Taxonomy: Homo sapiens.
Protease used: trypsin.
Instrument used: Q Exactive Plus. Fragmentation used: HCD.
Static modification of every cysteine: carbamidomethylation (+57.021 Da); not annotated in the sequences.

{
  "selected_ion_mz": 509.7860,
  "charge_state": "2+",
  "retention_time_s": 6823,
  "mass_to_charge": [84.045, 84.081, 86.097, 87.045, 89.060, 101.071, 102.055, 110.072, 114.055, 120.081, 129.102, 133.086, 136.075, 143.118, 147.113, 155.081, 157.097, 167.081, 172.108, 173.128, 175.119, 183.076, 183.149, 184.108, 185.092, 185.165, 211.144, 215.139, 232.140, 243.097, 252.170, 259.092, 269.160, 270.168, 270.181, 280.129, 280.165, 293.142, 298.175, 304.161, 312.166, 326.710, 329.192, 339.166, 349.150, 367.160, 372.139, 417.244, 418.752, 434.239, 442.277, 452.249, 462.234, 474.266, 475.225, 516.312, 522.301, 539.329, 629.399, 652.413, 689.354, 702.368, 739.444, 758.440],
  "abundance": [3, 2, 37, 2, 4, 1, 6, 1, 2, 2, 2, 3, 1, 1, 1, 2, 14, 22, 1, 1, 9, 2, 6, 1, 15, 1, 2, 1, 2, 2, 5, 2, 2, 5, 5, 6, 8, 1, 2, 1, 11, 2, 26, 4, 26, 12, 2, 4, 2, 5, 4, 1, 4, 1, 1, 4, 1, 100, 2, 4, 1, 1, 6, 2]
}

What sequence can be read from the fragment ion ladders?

A precursor at m/z 509.7860 with charge 2+ means a neutral mass of 1017.557 Da.

Take water plus a proton (19.018) as the start and read the y series from the C-terminus:
y1 175.119: +156.101 = R
y2 232.140: +57.021 = G
y3 329.192: +97.052 = P
y4 442.277: +113.085 = L/I
y5 539.329: +97.052 = P
y6 652.413: +113.084 = L/I
y7 739.444: +87.031 = S
Intact peptide (MH+) less the final y ion: 279.12 = residues left unassigned

The b-ion series, read from the N-terminus, with a start of 1.007 (one proton):
b 183.076: +182.069 = residues left unassigned
b 280.129: +97.053 = P
b 367.160: +87.031 = S

Sequence with mass gaps: [182.069]PSLPLPGR. Mass does not tell L from I, so L stands for either.

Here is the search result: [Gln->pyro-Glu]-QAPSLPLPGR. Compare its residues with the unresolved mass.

[Gln->pyro-Glu]-QA weighs 182.069, for the gap of 182.069.
The peptide's calculated mass is 1017.561 Da.

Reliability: 0.99
Labelled peaks: 175.119 [y1] | 232.140 [y2] | 329.192 [y3] | 442.277 [y4] | 539.329 [y5] | 270.168 [y5^2] | 652.413 [y6] | 326.710 [y6^2] | 739.444 [y7] | 418.752 [y8^2] | 183.076 [b2] | 280.129 [b3] | 367.160 [b4] | 312.166 [y3-NH3] | 522.301 [y5-NH3] | 349.150 [b4-H2O] | 462.234 [b5-H2O] | 84.045 [a1] | 155.081 [a2] | 339.166 [a4] | 157.097 [int. PS-CO] | 167.081 [int. PS-H2O] | 183.149 [int. LP-CO] | 185.092 [int. PS] | 211.144 [int. LP] | 280.165 [int. PSL-H2O] | 298.175 [int. PSL] | 86.097 [L/I immonium] | 101.071 [Q immonium]